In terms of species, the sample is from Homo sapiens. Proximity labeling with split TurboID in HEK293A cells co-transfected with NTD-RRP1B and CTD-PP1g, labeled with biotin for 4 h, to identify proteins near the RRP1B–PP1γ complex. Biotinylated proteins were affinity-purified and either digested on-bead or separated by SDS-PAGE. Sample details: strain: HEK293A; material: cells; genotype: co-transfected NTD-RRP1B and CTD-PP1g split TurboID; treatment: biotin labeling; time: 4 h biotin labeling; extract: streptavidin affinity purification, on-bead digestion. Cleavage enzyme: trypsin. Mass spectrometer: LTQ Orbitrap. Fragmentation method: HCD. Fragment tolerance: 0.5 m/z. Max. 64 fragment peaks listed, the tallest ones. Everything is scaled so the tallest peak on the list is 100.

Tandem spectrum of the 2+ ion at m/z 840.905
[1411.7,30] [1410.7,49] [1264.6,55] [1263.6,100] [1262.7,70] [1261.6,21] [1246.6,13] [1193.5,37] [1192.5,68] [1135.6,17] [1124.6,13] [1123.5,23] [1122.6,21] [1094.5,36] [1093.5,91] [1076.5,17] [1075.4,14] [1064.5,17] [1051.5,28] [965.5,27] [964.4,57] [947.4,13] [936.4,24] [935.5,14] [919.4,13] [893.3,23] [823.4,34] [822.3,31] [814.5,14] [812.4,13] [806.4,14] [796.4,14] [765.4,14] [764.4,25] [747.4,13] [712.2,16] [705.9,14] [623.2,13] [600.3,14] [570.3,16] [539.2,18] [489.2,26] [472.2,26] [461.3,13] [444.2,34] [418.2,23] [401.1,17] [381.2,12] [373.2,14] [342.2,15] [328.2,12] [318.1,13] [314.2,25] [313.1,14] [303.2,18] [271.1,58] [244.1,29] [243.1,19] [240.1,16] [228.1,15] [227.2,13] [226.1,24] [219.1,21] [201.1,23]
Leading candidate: GNVFAVEAENREMSK [very strong]
Mods: none; Chemical formula: C70H113N21O25S; Protein: 3'-5' RNA helicase YTHDC2 (YTHDC2, Q9H6S0); Taxon: Homo sapiens; Observed mass: 1679.795 Da; Order not fixed by the main ion series: N2-V3, N10-K15
Ion assignments: 243.1 = a3, 271.1 = b3, 401.1 = b4-NH3, 418.2 = b4, 461.3 = a5, 472.2 = b5-NH3, 489.2 = b5, 570.3 = b6-H2O, 705.9 = y12++, 747.4 = y6-NH3, 764.4 = y6, 765.4 = y6 iso1, 812.4 = y14++, 893.3 = y7, 964.4 = y8, 965.5 = y8 iso1, 1075.4 = y9-H2O, 1076.5 = y9-NH3, 1093.5 = y9, 1094.5 = y9 iso1, 1192.5 = y10, 1193.5 = y10 iso1, 1246.6 = y11-NH3, 1263.6 = y11, 1264.6 = y11 iso1, 1410.7 = y12, 1411.7 = y12 iso1